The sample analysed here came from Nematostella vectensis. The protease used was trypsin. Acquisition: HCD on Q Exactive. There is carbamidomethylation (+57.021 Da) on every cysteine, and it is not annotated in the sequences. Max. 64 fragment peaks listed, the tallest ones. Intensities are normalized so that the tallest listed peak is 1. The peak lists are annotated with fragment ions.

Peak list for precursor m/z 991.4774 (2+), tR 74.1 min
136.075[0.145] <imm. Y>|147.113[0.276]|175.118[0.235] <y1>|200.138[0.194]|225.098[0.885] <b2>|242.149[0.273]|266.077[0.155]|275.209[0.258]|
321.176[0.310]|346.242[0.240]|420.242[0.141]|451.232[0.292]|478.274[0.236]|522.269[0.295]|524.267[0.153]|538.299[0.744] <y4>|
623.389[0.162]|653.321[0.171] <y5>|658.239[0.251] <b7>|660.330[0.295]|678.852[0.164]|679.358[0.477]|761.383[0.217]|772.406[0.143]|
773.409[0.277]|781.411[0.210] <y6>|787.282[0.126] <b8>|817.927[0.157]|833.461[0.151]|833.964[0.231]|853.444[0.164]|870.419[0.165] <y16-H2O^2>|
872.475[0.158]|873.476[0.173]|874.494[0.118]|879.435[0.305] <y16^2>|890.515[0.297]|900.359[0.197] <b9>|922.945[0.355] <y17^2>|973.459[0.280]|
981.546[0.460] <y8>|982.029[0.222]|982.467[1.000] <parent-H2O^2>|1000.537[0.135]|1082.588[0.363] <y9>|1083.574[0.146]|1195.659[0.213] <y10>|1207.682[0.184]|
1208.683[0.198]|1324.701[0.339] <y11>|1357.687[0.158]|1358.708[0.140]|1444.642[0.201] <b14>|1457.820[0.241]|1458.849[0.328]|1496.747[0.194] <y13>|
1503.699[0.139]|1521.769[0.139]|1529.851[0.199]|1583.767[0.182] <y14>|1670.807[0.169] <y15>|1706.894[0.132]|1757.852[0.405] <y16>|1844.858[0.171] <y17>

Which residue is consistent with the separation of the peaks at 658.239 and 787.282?
The step is 129.043; glutamate (E) has residue mass 129.043 and matches it.

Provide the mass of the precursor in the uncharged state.
Take the m/z, subtract 1.00728, multiply what remains by 2, and you get 1980.940 Da.

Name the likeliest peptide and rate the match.
HSSSSGDELTSLKDYVTR
Certainty: high

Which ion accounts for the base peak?
m/z 982.467: parent-H2O^2, the whole peptide after loss of water.